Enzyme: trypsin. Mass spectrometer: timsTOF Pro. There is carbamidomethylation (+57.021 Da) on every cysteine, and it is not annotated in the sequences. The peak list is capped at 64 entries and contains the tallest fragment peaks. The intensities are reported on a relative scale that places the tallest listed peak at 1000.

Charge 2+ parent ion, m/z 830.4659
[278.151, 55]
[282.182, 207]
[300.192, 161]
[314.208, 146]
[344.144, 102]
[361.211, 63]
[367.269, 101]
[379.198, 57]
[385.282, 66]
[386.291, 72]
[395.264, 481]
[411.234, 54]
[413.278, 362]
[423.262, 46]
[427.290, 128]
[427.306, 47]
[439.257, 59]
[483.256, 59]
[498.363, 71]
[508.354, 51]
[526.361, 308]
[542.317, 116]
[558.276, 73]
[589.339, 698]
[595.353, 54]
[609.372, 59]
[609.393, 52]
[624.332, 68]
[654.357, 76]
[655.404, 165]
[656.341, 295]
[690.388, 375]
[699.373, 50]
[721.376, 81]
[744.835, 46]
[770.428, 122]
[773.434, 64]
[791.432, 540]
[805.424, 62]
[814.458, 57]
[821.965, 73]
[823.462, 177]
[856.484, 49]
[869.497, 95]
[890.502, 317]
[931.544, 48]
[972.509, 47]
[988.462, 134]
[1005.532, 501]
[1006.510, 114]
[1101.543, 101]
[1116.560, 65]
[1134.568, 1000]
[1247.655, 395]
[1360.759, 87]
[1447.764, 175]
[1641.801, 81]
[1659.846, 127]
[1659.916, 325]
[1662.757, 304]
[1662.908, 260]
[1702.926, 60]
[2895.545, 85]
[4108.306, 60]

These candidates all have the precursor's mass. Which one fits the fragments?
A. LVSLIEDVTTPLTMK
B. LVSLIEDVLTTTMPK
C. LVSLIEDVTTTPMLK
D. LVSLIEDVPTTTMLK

A
Totals of matched b and y ions: 18 for A, 14 for B, 16 for C and 14 for D.

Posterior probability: 99%
Fragment assignments: {"y2": 278.15, "y3": 379.20, "y5": 589.34, "y6": 690.39, "y7": 791.43, "y8": 890.50, "y9": 1005.53, "y10": 1134.57, "y11": 1247.66, "y11 2+": 624.33, "y12": 1360.76, "y13": 1447.76, "b3": 300.19, "b4": 413.28, "b5": 526.36, "b6": 655.40, "b7": 770.43, "b8": 869.50, "y7-H2O": 773.43, "y10-H2O": 1116.56, "b3-H2O": 282.18, "b4-H2O": 395.26, "b5-H2O": 508.35, "a4": 385.28, "a5": 498.36, "prec-NH3 2+": 821.97, "prec": 1659.92, "int(SLI)": 314.21, "int(EDV)": 344.14}